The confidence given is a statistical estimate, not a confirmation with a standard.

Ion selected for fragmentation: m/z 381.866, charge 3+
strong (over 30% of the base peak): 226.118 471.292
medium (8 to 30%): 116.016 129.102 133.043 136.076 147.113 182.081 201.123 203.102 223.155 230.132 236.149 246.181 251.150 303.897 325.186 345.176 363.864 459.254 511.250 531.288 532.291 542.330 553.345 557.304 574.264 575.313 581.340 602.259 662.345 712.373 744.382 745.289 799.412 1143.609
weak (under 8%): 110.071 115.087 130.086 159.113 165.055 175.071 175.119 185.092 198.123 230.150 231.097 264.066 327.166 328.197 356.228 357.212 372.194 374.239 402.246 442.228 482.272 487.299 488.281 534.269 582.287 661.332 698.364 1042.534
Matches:
- TKDPC(+57.02)VPQAK | 99%
Modified residues: carbamidomethylation on C5 | Theoretical neutral mass: 1142.5754 Da | Backbone bonds with an ion: 6 of 9 | From protein: Small proline-rich protein 4 (Sprr4, Q8CGN8) | Location: 40-49 | Measured neutral mass: 1142.576 Da | Order not fixed by the main ion series: V6-A9
Identified fragments: y(1)-H2O = 129.102, y(1)-NH3 = 130.086, immonium C(cam) = 133.043, y(1) = 147.113, y(2)-NH3 = 201.123, b(2) = 230.150, b(3)-H2O = 327.166, y(3)-H2O = 328.197, b(3) = 345.176, b(4) = 442.228, y(5) = 542.330, a(5) = 574.264, b(5) = 602.259, y(7) = 799.412, y(9) = 1042.534

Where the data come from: Source organism: Mus musculus. Sample conditions: material: CD4+ effector T cells; extract: Strep-Tactin affinity purification of PD-1 complexes. The protease used was trypsin. The peptides were measured on Orbitrap Fusion Lumos. Multiply charged fragments may be listed at their singly charged m/z, since the data were charge-deconvoluted.